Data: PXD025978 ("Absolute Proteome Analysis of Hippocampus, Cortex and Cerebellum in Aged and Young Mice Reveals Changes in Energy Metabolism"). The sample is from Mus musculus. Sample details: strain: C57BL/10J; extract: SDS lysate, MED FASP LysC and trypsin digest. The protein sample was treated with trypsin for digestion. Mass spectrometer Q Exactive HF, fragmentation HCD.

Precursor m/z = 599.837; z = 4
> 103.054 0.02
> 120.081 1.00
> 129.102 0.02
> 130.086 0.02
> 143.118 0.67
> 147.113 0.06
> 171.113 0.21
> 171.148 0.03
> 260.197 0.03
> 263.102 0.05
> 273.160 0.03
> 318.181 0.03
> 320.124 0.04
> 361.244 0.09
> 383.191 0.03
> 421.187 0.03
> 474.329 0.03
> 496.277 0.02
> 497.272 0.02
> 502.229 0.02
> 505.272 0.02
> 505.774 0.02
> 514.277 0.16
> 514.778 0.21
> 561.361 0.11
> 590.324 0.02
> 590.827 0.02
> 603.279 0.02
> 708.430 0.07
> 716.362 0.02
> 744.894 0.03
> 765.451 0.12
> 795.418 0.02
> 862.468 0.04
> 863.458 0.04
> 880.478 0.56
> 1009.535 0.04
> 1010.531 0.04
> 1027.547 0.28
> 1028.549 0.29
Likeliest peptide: VVPVADIITPNQFEAELLSGRK, 0.60
Measured neutral mass: 2395.319 Da
Annotated peaks: 120.081 (immonium F), 129.102 (y1-H2O), 130.086 (y1-NH3), 147.113 (y1), 171.148 (a2), 383.191 (int(PVAD)), 496.277 (int(PVADI)), 744.894 (y13²⁺), 795.418 (y14²⁺)